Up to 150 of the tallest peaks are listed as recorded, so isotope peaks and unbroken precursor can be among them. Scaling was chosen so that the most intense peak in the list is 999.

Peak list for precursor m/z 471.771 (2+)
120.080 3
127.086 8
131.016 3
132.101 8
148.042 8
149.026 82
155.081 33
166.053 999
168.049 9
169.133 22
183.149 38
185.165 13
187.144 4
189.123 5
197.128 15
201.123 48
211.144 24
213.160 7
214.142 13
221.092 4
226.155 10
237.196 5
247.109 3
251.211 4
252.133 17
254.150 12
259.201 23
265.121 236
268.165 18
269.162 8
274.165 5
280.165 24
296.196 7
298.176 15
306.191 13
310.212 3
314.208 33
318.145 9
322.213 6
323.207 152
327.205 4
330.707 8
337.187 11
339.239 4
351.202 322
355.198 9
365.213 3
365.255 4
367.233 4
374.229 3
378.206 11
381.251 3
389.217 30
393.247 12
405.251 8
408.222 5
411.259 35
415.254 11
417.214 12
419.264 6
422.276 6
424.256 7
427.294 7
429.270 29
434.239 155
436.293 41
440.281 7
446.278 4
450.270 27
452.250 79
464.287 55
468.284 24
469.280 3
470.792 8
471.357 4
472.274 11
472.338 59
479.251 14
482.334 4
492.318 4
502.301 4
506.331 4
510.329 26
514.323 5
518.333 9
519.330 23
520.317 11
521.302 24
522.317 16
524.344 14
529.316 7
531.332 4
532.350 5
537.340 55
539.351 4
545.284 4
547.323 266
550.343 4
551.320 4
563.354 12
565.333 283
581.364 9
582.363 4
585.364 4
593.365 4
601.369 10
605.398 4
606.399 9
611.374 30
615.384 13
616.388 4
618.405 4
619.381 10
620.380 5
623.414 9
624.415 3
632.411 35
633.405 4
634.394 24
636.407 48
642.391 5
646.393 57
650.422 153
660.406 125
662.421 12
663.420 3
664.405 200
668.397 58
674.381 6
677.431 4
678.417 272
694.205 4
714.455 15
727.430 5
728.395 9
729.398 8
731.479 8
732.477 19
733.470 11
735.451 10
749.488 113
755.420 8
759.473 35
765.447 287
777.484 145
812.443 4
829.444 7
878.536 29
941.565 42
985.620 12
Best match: LPGPVTLVM[+15.9949]
Conf.: near certain
Next best: none found
Modified residues: oxidation on M9
Elemental formula: C43H75N9O12S
Monoisotopic mass: 941.5256 Da
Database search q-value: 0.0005
Organism: Homo sapiens
Neutral mass: 941.527 Da
Matched peaks: 166.053 y1, 265.121 y2, 378.206 y3, 479.251 y4, 829.444 y8, 211.144 b2, 268.165 b3, 365.213 b4, 464.287 b5, 565.333 b6, 678.417 b7, 777.484 b8, 148.042 y1-H2O, 201.123 y2-CH4SO, 247.109 y2-H2O, 314.208 y3-CH4SO, 415.254 y4-CH4SO, 514.323 y5-CH4SO, 611.374 y6-CH4SO, 668.397 y7-CH4SO, 765.447 y8-CH4SO, 446.278 b5-H2O, 547.323 b6-H2O, 660.406 b7-H2O, 759.473 b8-H2O, 183.149 a2, 436.293 a5, 537.340 a6, 650.422 a7, 749.488 a8, 127.086 int PG-CO, 155.081 int PG, 169.133 int PV-CO, 185.165 int LV-CO, 197.128 int PV, 213.160 int LV, 252.133 int PGP, 254.150 int GPV, 280.165 int PVT-H2O, 298.176 int PVT, 351.202 int PGPV, 355.198 int GPVT, 411.259 int PVTL, 452.250 int PGPVT, 510.329 int PVTLV

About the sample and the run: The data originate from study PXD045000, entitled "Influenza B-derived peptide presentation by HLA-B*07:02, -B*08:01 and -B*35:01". The sample analysed here came from Homo sapiens. Experimental condition: strain: C1R.B*07:02; material: B-lymphoblastoid cells; genotype: transfected with HLA-B*07:02; treatment: uninfected; extract: HLA class I peptides immunopurified with W6/32 antibody; fraction: pool 7. Measurement was carried out with no protease digestion. For these measurements the instrument was Q Exactive.